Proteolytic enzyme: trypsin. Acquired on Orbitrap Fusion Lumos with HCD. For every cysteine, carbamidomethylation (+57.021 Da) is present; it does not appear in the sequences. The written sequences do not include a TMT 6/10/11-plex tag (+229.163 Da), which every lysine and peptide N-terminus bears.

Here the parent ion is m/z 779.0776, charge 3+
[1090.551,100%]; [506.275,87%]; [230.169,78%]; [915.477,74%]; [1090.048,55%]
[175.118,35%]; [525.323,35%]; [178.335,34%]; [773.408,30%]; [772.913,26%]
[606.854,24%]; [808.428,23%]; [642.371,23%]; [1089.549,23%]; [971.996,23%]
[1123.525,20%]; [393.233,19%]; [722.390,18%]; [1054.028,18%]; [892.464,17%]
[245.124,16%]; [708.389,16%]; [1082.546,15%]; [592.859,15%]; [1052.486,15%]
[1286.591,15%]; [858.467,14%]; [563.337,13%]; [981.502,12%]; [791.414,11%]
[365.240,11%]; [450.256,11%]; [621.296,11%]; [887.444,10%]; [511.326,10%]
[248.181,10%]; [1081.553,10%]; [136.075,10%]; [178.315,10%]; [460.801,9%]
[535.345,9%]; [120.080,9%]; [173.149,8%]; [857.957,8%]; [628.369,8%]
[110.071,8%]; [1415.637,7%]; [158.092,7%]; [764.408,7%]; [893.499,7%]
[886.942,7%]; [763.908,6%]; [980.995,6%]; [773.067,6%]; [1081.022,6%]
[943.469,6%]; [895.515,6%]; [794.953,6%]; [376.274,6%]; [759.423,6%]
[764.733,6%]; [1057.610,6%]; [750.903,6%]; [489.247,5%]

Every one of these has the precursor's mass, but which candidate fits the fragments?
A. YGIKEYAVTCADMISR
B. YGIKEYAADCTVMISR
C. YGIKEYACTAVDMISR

C - YGIKEYACTAVDMISR. Matches (b and y ions) = 19 for A, 17 for B and 24 for C.

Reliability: near certain
Matched peaks: 136.075 = imm. Y; 158.092 = y1-NH3; 175.118 = y1; 230.169 = whole tag; 245.124 = y2-NH3; 365.240 = a1; 393.233 = b1; 450.256 = b2; 460.801 = b4++; 489.247 = y4-NH3; 506.275 = y4; 525.323 = b5++; 535.345 = a3; 563.337 = b3; 606.854 = b6++; 621.296 = y5; 642.371 = b7++; 722.390 = b8++; 763.908 = b9-H2O++; 764.408 = b9-NH3++; 772.913 = b9++; 773.067 = parent-H2O+++; 773.408 = parent-NH3+++; 791.414 = y7; 808.428 = b10++; 857.957 = b11++; 886.942 = y13++; 887.444 = y13++ M+1; 892.464 = y8; 915.477 = b12++; 971.996 = y15++; 980.995 = b13++; 981.502 = b13++ M+1; 1052.486 = y9; 1123.525 = y10; 1286.591 = y11; 1415.637 = y12